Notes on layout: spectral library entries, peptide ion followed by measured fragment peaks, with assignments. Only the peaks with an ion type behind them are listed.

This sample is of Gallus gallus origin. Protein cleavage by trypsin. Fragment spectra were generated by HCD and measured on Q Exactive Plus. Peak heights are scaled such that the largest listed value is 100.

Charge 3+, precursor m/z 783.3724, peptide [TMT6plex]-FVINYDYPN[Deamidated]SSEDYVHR
136.076=100.0 <Imm-Y>
981.522=63.7 <b(6)>
476.306=41.3 <b(2)>
703.432=39.1 <b(4)>
1204.521=33.9 <y(10)>
589.390=31.8 <b(3)>
992.439=22.9 <y(8)>
574.309=21.2 <y(4)>
175.119=19.9 <y(1)>
1107.468=19.5 <y(9)>
230.170=19.2 <tag ion>
377.238=16.6 <b(1)>
213.086=13.1 <internal-PN[Deamidated]>
110.071=10.8 <Imm-H>
689.334=10.4 <y(5)>
905.406=9.7 <y(7)>
312.177=8.9 <y(2)>
602.763=8.8 <y(10) 2+>
120.081=7.8 <Imm-F>
185.092=7.2 <internal-PN[Deamidated]-CO>
1144.594=6.9 <b(7)>
818.372=6.8 <y(6)>
866.497=5.8 <b(5)>
1116.586=5.7 <a(7)>
279.096=5.7 <internal-YD>
448.310=5.5 <a(2)>
300.118=5.0 <internal-PN[Deamidated]S>
964.497=4.8 <b(6)-NH3>
411.246=4.7 <y(3)>
251.101=4.7 <internal-YD-CO>
593.758=4.2 <y(10)-H2O 2+>
278.112=4.0 <internal-NY>
1187.503=3.4 <y(10)-NH3>
295.151=3.4 <y(2)-NH3>
Confidence: 0.99

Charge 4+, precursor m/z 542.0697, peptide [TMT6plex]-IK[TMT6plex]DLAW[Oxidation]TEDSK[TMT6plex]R
310.207=100.0 <y(3) 2+>
230.169=91.1 <tag ion>
408.271=89.4 <b(3) 2+>
500.332=65.1 <b(5) 2+>
175.118=61.2 <y(1)>
367.720=38.1 <y(4) 2+>
773.928=33.5 <b(9) 2+>
675.861=30.6 <y(9) 2+>
601.368=28.3 <b(6) 2+>
464.815=25.6 <b(4) 2+>
619.321=14.3 <y(8) 2+>
608.338=14.0 <y(11) 3+>
343.253=13.4 <b(1)>
537.815=11.0 <precursor-NH3 4+>
583.803=10.1 <y(7) 2+>
Confidence: 0.90

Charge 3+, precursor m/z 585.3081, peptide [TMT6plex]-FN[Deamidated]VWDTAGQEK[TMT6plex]
376.275=100.0 <y(1)>
505.318=84.0 <y(2)>
230.170=67.6 <tag ion>
591.333=49.9 <b(3)>
492.264=46.9 <b(2)>
690.393=37.6 <y(4)>
892.439=36.5 <b(5)>
159.092=32.9 <Imm-W>
377.237=30.3 <b(1)>
120.081=20.1 <Imm-F>
777.414=18.1 <b(4)>
487.307=16.7 <y(2)-H2O>
563.342=12.9 <a(3)>
633.374=12.0 <y(3)>
975.473=10.8 <b(6)-H2O>
186.087=10.6 <internal-GQ>
101.071=9.8 <Imm-Q>
993.494=9.4 <b(6)>
308.186=9.4 <y(3)-H2O 2+>
616.344=8.0 <y(3)-NH3>
673.368=7.8 <y(4)-NH3>
349.243=7.5 <a(1)>
761.430=7.4 <y(5)>
965.488=7.3 <a(6)>
Confidence: 0.99